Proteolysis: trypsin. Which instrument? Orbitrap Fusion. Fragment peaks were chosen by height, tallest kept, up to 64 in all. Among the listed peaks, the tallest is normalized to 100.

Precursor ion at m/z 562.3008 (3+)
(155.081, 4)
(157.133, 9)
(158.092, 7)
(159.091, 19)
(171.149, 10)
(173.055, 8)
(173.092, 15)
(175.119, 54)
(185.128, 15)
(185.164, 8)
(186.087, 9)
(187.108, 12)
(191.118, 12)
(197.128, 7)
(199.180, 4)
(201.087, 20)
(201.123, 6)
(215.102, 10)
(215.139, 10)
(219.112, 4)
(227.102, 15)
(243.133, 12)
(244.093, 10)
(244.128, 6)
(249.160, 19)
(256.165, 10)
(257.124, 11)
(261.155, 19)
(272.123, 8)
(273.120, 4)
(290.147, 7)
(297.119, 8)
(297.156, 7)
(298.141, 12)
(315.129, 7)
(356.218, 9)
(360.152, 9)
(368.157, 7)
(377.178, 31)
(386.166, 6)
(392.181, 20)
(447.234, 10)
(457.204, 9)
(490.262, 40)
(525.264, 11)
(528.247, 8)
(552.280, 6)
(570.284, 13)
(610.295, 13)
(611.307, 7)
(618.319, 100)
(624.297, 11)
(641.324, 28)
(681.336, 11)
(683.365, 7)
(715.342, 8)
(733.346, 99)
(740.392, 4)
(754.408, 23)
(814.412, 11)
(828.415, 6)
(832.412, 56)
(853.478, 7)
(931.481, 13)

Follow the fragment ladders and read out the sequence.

Precursor record: m/z 562.3008 | charge 3+ | neutral mass 1683.881 Da.

y ions, from the C-terminus, starting at water plus a proton (19.018):
y1 175.119: +156.101 = R
y2 290.147: +115.028 = D
y3 377.178: +87.031 = S
y4 490.262: +113.084 = L/I
y 618.319: +128.057 = a gap that could be Q, or A + G
y 733.346: +115.027 = D
y 832.412: +99.066 = V
y 931.481: +99.069 = V
Final y -> MH+: 753.41 = an unassigned stretch

b ions in order from the N-terminus, measured from a proton (1.007):
b2 201.087: +200.080 = a gap that could be A + E
b4 386.166: +185.079 = a gap that could be A + N, or G + Q
b5 457.204: +71.038 = A
b6 570.284: +113.080 = L/I
b7 641.324: +71.040 = A
b8 754.408: +113.084 = L/I
b9 853.478: +99.070 = V

The steps fix [gap 200.080][gap 185.079]ALALVVD[gap 128.057]LSDR, where a mass stands for residues that they leave open. Any L could be I.

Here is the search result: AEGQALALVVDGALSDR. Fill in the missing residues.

AE accounts for the 200.080 gap (calc. 200.080).
GQ accounts for the 185.079 gap (calc. 185.080).
GA accounts for the 128.057 gap (calc. 128.059).
The peptide's calculated mass is 1683.879 Da.

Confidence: 0.99
What each peak is:
157.133,int AL-CO
158.092,y1-NH3
173.055,int DG
173.092,a2
175.119,y1
185.128,int AL
186.087,int GQ
187.108,int VD-CO
201.087,b2
201.123,int LS
215.102,int VD
244.093,int DGA
256.165,int ALA
257.124,int GQA
272.123,int VDG
273.120,y2-NH3
290.147,y2
297.119,int EGQ-H2O
315.129,int EGQ
360.152,y3-NH3
368.157,b4-H2O
377.178,y3
386.166,b4
457.204,b5
490.262,y4
552.280,b6-H2O
570.284,b6
618.319,y6
624.297,b7-NH3
641.324,b7
715.342,y7-H2O
733.346,y7
754.408,b8
814.412,y8-H2O
832.412,y8
853.478,b9
931.481,y9